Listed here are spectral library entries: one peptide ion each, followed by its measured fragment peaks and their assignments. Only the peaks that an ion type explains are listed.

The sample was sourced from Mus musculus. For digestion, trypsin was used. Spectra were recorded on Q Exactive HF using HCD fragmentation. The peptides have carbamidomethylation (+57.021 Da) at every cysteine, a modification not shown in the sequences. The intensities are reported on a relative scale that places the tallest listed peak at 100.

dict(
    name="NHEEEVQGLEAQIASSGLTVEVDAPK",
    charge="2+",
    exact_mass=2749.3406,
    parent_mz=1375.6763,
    masses=[110.0714, 129.1020, 130.0859, 147.1125, 169.0966, 226.1549, 235.0822, 244.1654, 252.1089, 315.2021, 363.1401, 364.1239, 381.1509, 430.2286, 493.1676, 510.1931, 529.2967, 611.2390, 621.2268, 622.2086, 639.2354, 658.3387, 710.3093, 720.2917, 721.2791, 738.3035, 757.4091, 849.3339, 858.4531, 866.3622, 923.3799, 1008.4711, 1019.4407, 1028.5598, 1036.4677, 1115.5923, 1148.4800, 1165.5074, 1202.6263, 1219.5297, 1236.5508, 1273.6621, 1347.5770, 1364.6063, 1386.7437, 1477.6926, 1497.7777, 1548.7330, 1585.8450, 1714.8712, 1884.9961, 1996.0125, 2013.0481, 2014.0363, 2112.1135],
    heights=[13, 28, 9, 18, 6, 20, 32, 94, 85, 58, 14, 12, 50, 37, 14, 41, 37, 10, 6, 28, 100, 45, 15, 6, 15, 85, 20, 10, 28, 56, 33, 13, 10, 23, 46, 19, 14, 41, 32, 7, 21, 56, 9, 28, 27, 24, 7, 16, 25, 16, 22, 7, 6, 8, 9],
    label=["imm(H)", "y1-H2O", "y1-NH3", "y1", "internal AP", "y2-H2O", "b2-NH3", "y2", "b2", "y3", "b3-H2O", "b3-NH3", "b3", "y4", "b4-NH3", "b4", "y5", "a5", "b5-H2O", "b5-NH3", "b5", "y6", "a6", "b6-H2O", "b6-NH3", "b6", "y7", "b7-NH3", "y8", "b7", "b8", "a9", "b9-NH3", "y10", "b9", "y11", "b10-NH3", "b10", "y12", "b11-NH3", "b11", "y13", "b12-NH3", "b12", "y14", "b13", "y15-NH3", "b14", "y16", "y17", "y19", "y20-NH3", "y20", "y20 13C", "y21"]
)
Conf.: 99%

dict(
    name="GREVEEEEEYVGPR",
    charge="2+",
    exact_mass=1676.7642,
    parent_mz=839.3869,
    masses=[102.0549, 175.1187, 197.1023, 214.1280, 312.1658, 326.1454, 591.3242, 720.3606, 978.4474, 1107.4911, 1236.5292, 1349.5688],
    heights=[50, 75, 99, 50, 100, 64, 79, 46, 53, 62, 78, 50],
    label=["imm(E)", "y1", "b2-NH3", "b2", "y3-NH3", "b3-NH3", "y5", "y6", "y8", "y9", "y10", "b11"]
)
Conf.: 99%

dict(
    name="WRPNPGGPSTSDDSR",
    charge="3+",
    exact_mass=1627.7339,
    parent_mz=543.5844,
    masses=[158.0919, 175.1187, 262.1503, 343.1863, 554.2812, 579.2346, 680.2838, 708.3523, 737.3812, 765.3776, 767.3148, 864.3661],
    heights=[35, 90, 100, 21, 86, 40, 59, 33, 32, 94, 72, 26],
    label=["y1-NH3", "y1", "y2", "b2", "b4", "y5", "y6", "b6", "a7", "b7", "y7", "y8"]
)
Conf.: 99%